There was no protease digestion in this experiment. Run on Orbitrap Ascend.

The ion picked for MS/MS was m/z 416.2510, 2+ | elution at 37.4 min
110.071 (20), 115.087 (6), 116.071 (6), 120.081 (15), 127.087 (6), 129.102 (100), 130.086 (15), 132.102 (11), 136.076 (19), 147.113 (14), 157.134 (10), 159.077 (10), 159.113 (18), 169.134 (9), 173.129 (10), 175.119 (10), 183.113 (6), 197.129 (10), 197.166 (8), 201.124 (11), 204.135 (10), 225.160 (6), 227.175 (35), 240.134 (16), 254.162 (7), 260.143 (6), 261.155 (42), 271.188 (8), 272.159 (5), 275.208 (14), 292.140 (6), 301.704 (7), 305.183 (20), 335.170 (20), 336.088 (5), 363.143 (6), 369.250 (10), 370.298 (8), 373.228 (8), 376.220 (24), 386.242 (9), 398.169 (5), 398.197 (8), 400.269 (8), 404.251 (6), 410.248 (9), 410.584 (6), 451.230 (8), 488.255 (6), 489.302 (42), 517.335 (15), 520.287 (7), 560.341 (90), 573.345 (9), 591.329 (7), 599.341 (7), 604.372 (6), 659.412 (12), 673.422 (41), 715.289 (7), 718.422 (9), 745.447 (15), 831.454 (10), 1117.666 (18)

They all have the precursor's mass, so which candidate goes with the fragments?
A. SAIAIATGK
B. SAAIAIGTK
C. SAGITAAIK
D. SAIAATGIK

A

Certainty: firm, 99%
Annotated peaks:
- y1-H2O, 129.102
- y1-NH3, 130.086
- y1, 147.113
- b2, 159.077
- y2, 204.135
- b3, 272.159
- y3, 305.183
- int(AIAI), 369.250
- y4, 376.220
- y5, 489.302
- y6, 560.341
- y7, 673.422
Likely interfering peptide: KIMKDILEKK (3+, m/z 415.93): y2 275.208, b3 373.228, y3 404.251, y4 517.335, y6 745.447, y9 1117.666